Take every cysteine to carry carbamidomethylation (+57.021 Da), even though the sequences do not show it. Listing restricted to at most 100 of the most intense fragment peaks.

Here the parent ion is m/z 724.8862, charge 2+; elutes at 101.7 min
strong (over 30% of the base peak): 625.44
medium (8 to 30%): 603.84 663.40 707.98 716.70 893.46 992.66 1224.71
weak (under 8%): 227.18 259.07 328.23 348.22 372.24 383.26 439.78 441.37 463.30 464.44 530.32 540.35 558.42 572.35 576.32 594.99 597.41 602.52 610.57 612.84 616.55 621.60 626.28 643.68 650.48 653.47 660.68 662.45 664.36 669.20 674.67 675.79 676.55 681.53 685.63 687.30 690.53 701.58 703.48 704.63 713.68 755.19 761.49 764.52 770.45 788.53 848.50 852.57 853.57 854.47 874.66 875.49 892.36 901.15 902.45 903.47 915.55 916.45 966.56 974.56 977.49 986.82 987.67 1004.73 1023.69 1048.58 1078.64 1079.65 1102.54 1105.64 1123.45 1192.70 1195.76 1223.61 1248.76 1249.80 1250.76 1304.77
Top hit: VTPEGIYLIDYR(+10.01)
Reliability: unlikely, 30%
Measured neutral mass: 1447.758 Da
Explained peaks:
- 348.22: y2
- 463.30: y3
- 558.42: y4-H2O
- 576.32: y4
- 597.41: b6
- 716.70: parent-NH3++

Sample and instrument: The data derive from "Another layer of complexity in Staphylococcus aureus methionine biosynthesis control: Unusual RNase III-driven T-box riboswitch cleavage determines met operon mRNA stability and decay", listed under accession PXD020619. Material from Staphylococcus aureus subsp. aureus str. Newman was analysed. The proteins had been digested by trypsin. Fragmentation mode: CID. Fragment tolerance: 0.5 m/z.